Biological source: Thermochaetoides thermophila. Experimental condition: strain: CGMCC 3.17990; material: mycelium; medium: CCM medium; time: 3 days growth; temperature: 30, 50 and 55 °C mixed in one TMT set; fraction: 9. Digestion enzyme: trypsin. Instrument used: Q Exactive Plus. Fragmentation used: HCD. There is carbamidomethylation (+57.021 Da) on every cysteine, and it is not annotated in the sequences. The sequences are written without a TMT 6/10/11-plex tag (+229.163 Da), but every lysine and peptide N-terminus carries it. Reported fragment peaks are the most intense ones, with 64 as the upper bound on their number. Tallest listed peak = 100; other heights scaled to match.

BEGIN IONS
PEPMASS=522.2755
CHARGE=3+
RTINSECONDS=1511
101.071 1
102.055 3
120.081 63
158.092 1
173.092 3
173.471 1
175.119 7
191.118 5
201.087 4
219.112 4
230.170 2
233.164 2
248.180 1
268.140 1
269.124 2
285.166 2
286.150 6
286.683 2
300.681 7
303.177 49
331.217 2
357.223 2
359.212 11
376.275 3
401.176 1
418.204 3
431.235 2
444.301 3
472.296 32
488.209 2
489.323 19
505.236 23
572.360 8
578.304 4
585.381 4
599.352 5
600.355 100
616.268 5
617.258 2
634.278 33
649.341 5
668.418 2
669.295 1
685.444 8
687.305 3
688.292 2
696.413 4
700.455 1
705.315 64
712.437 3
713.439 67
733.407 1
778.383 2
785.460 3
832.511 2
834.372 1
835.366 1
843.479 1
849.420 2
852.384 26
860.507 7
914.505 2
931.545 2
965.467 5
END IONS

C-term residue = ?
It is arginine (R).

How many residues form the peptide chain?
11 residues.

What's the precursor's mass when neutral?
The neutral mass is 1563.805 Da, from (m/z − 1.00728) × 3.

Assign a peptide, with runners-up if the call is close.
- ELQLFAESDQR | very high, 99%

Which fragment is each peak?
- 175.12: y1
- 303.18: y2
- 418.20: y3
- 505.24: y4
- 634.28: y5
- 705.32: y6
- 852.38: y7
- 965.47: y8
- 359.21: b1
- 472.30: b2
- 600.36: b3
- 713.44: b4
- 860.51: b5
- 931.55: b6
- 158.09: y1-NH3
- 285.17: y2-H2O
- 286.15: y2-NH3
- 401.18: y3-NH3
- 488.21: y4-NH3
- 616.27: y5-H2O
- 617.26: y5-NH3
- 687.31: y6-H2O
- 688.29: y6-NH3
- 834.37: y7-H2O
- 696.41: b4-NH3
- 843.48: b5-NH3
- 331.22: a1
- 444.30: a2
- 572.36: a3
- 685.44: a4
- 832.51: a5
- 173.09: internal AE-CO
- 191.12: internal FA-CO
- 201.09: internal AE
- 219.11: internal FA
- 101.07: Imm-Q
- 102.06: Imm-E
- 120.08: Imm-F
- 230.17: whole tag

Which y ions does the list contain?
y1, y2, y3, y4, y5, y6, y7 and y8.